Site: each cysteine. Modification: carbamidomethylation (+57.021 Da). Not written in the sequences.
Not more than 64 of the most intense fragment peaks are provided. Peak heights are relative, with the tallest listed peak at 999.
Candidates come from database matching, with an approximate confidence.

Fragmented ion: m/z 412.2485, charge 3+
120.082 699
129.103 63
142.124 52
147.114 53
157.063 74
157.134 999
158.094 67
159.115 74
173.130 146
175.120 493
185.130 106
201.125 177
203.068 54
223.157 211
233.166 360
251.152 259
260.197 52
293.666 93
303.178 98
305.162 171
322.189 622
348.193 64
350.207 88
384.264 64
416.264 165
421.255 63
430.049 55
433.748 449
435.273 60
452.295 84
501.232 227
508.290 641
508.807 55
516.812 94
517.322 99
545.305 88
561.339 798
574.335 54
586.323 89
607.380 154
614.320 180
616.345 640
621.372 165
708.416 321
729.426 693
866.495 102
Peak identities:
y1: 175.120
y3: 303.178
y4: 416.264
y5: 545.305
y6: 616.345
y7: 729.426
y8: 866.495
y8 2+: 433.748
b2: 185.130
y1-NH3: 158.094
y10-H2O 2+: 516.812
a2: 157.134
internal-AIH: 322.189
internal-IAIH: 435.273
Candidate: AIAIHLAELGAR (high, 99%)
Mods: none
Chemical formula: C55H95N17O15
Error: +3.5 ppm
Intensity explained: 45%
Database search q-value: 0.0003
Measured neutral mass: 1233.724 Da
Order not shown by the fragments: A1-I2, A3-I4, G10-A11

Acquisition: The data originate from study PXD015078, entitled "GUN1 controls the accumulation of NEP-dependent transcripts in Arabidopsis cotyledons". Source organism: Arabidopsis thaliana. Digestion enzyme: trypsin. Analysis was carried out on Q Exactive.